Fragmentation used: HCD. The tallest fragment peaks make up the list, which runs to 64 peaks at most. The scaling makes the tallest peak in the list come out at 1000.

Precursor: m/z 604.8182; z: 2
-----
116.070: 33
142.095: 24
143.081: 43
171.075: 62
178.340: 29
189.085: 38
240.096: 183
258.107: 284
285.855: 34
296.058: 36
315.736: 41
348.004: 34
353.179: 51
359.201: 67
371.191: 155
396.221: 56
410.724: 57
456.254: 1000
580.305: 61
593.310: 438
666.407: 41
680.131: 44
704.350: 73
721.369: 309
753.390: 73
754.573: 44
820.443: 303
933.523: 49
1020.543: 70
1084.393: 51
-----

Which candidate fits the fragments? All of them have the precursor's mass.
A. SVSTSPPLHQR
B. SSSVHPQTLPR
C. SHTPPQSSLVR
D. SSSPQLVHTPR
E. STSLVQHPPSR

E, peptide STSLVQHPPSR.

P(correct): 99%
Peaks accounted for:
  456.254 y_4
  593.310 y_5
  721.369 y_6
  820.443 y_7
  258.107 b_3-H2O
  371.191 b_4-H2O
  753.390 b_7
  704.350 y_6-NH3
  1020.543 y_9
  359.201 y_3
  171.075 b_2-H2O
  410.724 y_7²⁺
  933.523 y_8
  189.085 b_2